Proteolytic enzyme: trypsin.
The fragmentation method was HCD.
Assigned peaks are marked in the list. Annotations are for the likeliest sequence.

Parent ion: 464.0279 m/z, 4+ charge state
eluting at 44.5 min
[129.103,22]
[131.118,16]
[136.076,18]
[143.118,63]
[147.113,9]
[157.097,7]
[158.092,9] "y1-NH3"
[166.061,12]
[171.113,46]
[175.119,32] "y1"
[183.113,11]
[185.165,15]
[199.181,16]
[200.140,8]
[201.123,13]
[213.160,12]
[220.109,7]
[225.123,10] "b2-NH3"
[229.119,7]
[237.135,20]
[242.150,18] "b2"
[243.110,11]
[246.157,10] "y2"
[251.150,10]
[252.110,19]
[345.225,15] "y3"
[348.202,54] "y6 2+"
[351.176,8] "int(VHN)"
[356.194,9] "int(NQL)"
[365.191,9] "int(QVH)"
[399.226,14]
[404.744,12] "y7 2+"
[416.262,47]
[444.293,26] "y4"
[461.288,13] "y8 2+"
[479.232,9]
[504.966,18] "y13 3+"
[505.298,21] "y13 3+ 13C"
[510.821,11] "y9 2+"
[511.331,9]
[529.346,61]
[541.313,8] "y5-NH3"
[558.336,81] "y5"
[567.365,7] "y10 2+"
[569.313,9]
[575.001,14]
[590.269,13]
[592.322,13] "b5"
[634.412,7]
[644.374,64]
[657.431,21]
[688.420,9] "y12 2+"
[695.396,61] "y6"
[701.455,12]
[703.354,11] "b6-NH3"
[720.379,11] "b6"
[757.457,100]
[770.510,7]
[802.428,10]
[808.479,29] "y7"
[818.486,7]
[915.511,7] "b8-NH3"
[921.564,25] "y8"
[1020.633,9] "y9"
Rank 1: LQVHNQLVLLHNVVAR
Match confidence: confident
Other candidates: nothing close
Modifications: none | Molecular formula: C83H141N27O21 | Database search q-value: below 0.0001 | Observed mass: 1852.082 Da | Residues whose order the peaks leave open: L1-Q2
Likely also present: AVLDIGLAR (2+), giving b2 = 171.113, b4 = 399.226, y4 = 416.262, y5 = 529.346, y6 = 644.374, y7 = 757.457